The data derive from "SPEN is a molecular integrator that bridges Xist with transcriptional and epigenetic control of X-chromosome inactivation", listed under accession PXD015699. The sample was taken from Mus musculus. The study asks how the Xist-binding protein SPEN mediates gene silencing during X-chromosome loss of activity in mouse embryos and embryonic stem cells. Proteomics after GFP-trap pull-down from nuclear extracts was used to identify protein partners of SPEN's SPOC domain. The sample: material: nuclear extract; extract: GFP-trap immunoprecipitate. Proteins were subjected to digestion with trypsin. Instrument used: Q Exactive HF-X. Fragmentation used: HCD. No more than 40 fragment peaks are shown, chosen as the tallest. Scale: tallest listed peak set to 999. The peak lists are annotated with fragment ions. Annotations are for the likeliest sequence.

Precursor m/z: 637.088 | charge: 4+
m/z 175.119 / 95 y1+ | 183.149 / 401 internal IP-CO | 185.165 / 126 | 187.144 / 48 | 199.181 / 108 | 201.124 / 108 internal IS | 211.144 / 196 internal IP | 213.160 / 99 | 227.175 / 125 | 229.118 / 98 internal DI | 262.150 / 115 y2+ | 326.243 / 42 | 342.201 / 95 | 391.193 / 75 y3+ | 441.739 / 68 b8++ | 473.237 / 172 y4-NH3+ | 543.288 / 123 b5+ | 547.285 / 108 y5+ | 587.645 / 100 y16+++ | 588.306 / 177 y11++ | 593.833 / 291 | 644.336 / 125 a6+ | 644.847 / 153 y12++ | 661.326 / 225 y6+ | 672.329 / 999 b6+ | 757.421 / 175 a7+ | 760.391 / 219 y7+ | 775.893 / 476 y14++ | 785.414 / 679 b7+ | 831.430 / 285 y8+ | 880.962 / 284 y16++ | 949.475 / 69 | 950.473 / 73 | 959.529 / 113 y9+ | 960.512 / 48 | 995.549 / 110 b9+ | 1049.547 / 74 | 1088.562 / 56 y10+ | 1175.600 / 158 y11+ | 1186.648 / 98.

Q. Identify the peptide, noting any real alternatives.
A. SRGLEEIPIFDISEKAVNGVESR, confident, 99%

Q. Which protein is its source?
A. Telomere-associated protein RIF1 (Rif1, Q6PR54), residues 2316 to 2338.

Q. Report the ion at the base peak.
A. The identity of the m/z 672.329 peak is b6+: the first 6 residues (SRGLEE), charge 1+.

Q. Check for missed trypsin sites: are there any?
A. Yes: after R2 and K15 (2 in all).